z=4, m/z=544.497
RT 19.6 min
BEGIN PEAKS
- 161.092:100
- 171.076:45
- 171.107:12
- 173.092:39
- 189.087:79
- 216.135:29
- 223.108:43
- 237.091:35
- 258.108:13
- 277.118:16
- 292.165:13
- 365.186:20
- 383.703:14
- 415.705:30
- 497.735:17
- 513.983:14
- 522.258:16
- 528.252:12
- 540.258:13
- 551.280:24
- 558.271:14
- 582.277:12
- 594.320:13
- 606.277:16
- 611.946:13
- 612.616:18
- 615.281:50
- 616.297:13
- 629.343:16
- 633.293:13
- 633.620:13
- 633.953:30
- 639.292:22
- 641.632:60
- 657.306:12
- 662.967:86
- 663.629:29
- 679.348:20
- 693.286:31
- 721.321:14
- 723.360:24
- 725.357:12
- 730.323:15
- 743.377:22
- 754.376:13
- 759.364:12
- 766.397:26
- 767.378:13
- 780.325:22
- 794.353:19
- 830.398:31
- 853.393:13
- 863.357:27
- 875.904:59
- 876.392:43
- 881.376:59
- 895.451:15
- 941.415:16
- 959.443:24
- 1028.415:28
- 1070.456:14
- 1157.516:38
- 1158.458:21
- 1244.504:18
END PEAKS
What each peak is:
161.09 a2
171.08 b2-H2O
173.09 y2-CH4SO
189.09 b2
216.14 internal SK
237.09 y2
258.11 b3-H2O
277.12 internal FE
292.17 internal YK
365.19 y3
383.70 y7-CH4SO²⁺
415.71 y7²⁺
528.25 y4
551.28 y5-CH4SO
615.28 y5
633.95 y16³⁺
639.29 y11-NH3²⁺
662.97 y17³⁺
725.36 y6-H2O
743.38 y6
830.40 y7
863.36 b8-H2O
881.38 b8
895.45 y8-CH4SO
959.44 y8
ID: STSYNRGDSTFESKSYKM[Oxidation]A
Match probability: 0.99
PTMs: oxidation on M18 | Calculated monoisotopic mass: 2173.9586 Da | Matched intensity: 51% | Cleavages seen: 10 of 18 | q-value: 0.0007 | Protein match: Fibrinogen alpha chain (FGA, P02671) | Position in protein: 586-604 | Precursor neutral mass: 2173.959 Da | Order taken from the database: S1-T2, Y4-D8, S9-F11, M18-A19

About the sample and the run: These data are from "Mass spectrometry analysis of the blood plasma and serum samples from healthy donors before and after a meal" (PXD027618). Sample: Homo sapiens. Experimental condition: material: blood serum; clinical group: healthy; extract: endogenous peptides (below 10 kDa ultrafiltrate, C18 desalted). Measurement was carried out with no protease digestion. Mass spectrometer used: Q Exactive HF.